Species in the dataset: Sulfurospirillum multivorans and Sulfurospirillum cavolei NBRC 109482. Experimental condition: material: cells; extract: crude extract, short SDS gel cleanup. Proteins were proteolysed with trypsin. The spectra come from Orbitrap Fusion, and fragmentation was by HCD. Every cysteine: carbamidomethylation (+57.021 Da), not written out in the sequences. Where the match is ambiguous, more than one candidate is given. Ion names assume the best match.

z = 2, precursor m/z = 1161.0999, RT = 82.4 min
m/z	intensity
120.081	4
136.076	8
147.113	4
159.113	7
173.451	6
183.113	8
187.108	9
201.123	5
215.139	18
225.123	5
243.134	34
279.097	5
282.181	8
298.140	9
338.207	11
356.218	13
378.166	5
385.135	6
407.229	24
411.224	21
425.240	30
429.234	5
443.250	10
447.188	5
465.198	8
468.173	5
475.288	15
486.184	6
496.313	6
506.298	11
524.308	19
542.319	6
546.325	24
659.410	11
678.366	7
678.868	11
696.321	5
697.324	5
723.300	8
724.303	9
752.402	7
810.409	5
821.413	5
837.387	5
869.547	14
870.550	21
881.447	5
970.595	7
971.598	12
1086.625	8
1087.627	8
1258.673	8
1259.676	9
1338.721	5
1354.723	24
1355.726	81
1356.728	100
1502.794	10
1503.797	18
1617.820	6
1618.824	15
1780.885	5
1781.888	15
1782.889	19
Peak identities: 243.13: b2, 425.24: b4-H2O, 1354.72: y14, 546.33: y6, 524.31: b5-H2O, 215.14: a2, 475.29: y5, 869.55: y9, 356.22: b3, 659.41: y7, 338.21: b3-H2O, 443.25: b4, 465.20: int SVYD, 136.08: imm. Y, 970.60: y10, 542.32: b5, 385.14: int PGDD, 486.18: int PGDDT, 378.17: int VYD, 881.45: y17-H2O++, 225.12: b2-H2O, 147.11: y1, 120.08: imm. F
Candidate sequences: {"ELLSVYDFPGDDTPIIAGSALK": "99%"}
Mods: none
Molecular formula: C106H165N23O35
Precursor mass error: +0.6 ppm
Bonds covered: 11 of 21
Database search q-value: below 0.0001